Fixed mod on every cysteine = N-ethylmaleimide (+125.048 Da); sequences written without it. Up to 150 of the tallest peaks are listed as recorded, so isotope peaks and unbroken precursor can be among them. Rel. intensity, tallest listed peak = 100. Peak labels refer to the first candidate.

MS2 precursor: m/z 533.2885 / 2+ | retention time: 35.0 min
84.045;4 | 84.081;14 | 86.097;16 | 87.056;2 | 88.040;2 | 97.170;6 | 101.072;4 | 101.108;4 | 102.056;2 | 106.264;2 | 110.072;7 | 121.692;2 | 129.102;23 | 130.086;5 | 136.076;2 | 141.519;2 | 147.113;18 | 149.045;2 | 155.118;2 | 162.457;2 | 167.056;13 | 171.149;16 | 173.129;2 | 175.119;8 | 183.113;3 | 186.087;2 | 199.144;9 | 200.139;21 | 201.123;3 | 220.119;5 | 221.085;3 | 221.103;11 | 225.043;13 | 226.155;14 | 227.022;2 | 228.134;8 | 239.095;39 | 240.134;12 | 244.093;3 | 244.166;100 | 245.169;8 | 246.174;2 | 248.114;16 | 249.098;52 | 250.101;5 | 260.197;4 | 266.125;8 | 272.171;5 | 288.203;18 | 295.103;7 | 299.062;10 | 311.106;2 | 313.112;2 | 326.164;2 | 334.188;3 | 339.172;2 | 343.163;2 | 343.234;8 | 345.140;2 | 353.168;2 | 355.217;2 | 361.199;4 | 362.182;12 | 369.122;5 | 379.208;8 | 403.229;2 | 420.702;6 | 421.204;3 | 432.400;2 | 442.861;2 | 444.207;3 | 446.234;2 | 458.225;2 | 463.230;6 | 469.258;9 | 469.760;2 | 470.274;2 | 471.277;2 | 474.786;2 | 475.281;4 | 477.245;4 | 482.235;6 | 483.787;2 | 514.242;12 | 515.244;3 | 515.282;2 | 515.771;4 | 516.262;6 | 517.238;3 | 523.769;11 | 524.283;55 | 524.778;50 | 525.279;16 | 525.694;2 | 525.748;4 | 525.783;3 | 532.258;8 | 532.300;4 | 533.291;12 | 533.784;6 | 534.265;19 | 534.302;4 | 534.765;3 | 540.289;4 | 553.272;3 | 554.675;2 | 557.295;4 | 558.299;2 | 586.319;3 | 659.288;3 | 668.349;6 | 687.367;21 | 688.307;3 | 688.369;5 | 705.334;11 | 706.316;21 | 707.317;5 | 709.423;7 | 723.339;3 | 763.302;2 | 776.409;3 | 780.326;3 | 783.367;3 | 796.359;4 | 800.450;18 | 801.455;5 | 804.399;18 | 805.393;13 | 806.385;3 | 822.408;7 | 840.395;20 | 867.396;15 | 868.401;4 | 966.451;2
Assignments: 244.17 -> y2, 524.28 -> prec-18^2, 249.10 -> b2-17, 524.78 -> prec-17^2, 129.10 -> y1-18, 687.37 -> y6, 706.32 -> b6-17, 147.11 -> y1, 804.40 -> b7-18, 800.45 -> y7, 525.28 -> prec-17^2 isotope, 248.11 -> b2-18, 86.10 -> imm(L/I), 84.08 -> imm(K-17), 226.16 -> y2-18, 533.29 -> prec^2, 362.18 -> b3-17, 705.33 -> b6-18, 469.26 -> y8^2, 343.23 -> y3, 245.17 -> y2 isotope, 379.21 -> b3, 266.13 -> b2, 110.07 -> imm(H), 822.41 -> b7, 463.23 -> b4-17, 130.09 -> y1-17, 707.32 -> b6-17 isotope, 250.10 -> b2-17 isotope, 801.46 -> y7 isotope, 688.37 -> y6 isotope, 101.07 -> a1, 84.05 -> imm(E-18), 101.11 -> imm(K), 361.20 -> b3-18, 586.32 -> y5, 444.21 -> int. TNEV, 723.34 -> b6, 525.78 -> prec-17^2 2nd isotope, 244.09 -> int. NE, 102.06 -> imm(E), 87.06 -> imm(N), 458.23 -> int. ITNE, 345.14 -> int. TNE, 469.76 -> y8^2 isotope, 353.17 -> b6-18^2, 246.17 -> y2 2nd isotope, 343.16 -> int. NEV
Assignment: QHITNEVPK (firm, 99%)
Modifications: none; Molecular formula: C46H76N14O15; Precursor mass error: +0.9 ppm; Share of listed intensity explained: 56%; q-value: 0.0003; Organism: Drosophila melanogaster; Stretches of unproven order: N5-E6
Further peaks fit a co-eluting peptide: NLGDQHDIR, 2+, precursor 534.26. Ions: 175.12 -> y1, 228.13 -> b2, 288.20 -> y2, 403.23 -> y3, 540.29 -> y4, 668.35 -> y5, 780.33 -> b7, 840.40 -> y7

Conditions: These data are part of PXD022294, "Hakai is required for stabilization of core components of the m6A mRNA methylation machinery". The biological material was derived from Drosophila melanogaster. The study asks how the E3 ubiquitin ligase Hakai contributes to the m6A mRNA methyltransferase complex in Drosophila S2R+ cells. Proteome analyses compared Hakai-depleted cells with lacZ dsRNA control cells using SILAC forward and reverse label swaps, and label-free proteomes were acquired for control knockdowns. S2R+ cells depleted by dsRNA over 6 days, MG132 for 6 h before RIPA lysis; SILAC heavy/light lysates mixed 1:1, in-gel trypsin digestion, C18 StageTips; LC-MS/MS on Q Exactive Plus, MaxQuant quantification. Sample details: strain: S2R+; material: cells; genotype: control knockdown (lacZ dsRNA). Proteolytic enzyme: trypsin. Run on Q Exactive Plus, fragmented with HCD.